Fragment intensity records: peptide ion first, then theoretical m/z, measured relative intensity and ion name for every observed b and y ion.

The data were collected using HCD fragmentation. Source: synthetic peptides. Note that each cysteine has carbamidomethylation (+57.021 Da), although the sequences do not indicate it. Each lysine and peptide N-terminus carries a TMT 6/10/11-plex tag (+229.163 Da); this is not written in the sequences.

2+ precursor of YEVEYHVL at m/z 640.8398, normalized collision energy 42
<peaks>
231.170 = 4.0% [y2]
368.229 = 3.0% [y3]
393.234 = 15.0% [b1]
522.276 = 43.0% [b2]
525.758 = 1.0% [b6++]
621.345 = 31.0% [b3]
750.387 = 100.0% [b4]
913.450 = 24.0% [b5]
</peaks>

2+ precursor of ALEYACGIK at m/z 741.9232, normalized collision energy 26
<peaks>
301.207 = 62.0% [b1]
376.276 = 81.0% [y1]
414.291 = 49.0% [b2]
489.360 = 12.0% [y2]
543.334 = 90.0% [b3]
546.381 = 38.0% [y3]
706.412 = 100.0% [y4]
777.449 = 92.0% [y5]
937.465 = 22.0% [b6]
940.512 = 69.0% [y6]
994.487 = 18.0% [b7]
1069.555 = 46.0% [y7]
1107.571 = 43.0% [b8]
1182.639 = 40.0% [y8]
</peaks>

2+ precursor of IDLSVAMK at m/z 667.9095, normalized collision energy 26
<peaks>
343.254 = 42.0% [b1]
376.276 = 31.0% [y1]
458.281 = 100.0% [b2]
507.316 = 23.0% [y2]
571.365 = 30.0% [b3]
578.353 = 40.0% [y3]
658.397 = 27.0% [b4]
677.422 = 22.0% [y4]
757.466 = 22.0% [b5]
764.454 = 35.0% [y5]
828.503 = 23.0% [b6]
877.538 = 71.0% [y6]
959.543 = 19.0% [b7]
992.565 = 51.0% [y7]
</peaks>